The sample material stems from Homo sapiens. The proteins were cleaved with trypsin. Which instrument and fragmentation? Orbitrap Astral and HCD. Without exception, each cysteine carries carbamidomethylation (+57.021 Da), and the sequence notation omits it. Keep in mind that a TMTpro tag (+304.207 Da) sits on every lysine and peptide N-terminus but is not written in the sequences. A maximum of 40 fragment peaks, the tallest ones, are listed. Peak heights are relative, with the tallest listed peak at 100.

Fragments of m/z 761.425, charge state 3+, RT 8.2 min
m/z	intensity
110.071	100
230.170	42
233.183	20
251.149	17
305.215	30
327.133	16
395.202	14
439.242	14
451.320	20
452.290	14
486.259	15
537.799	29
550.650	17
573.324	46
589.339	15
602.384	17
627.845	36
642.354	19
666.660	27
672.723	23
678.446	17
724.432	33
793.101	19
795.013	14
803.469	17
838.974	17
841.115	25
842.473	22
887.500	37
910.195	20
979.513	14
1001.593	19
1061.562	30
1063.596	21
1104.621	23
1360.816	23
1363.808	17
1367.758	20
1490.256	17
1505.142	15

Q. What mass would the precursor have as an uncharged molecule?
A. 2281.253 Da, the result of (m/z minus 1.00728) times 3.

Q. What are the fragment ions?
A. 451.320 [y1 +K]; 724.432 [y3 +CL]; 887.500 [y4 +Y]; 452.290 [b1 +F]; 589.339 [b2 +H]; 537.799 [b7 2+]; 573.324 [b8 2+ +A]; 842.473 [b5-H2O]; 110.071 [imm H]; 305.215 [whole tag]

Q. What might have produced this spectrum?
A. FHTGLVDAHLYCLK
Probability correct: 99%

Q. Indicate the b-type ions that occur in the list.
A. b1, b2, b7 and b8.

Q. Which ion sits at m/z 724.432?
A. m/z 724.432 is identified as y3, representing the last 3 residues (CLK), charge 1+.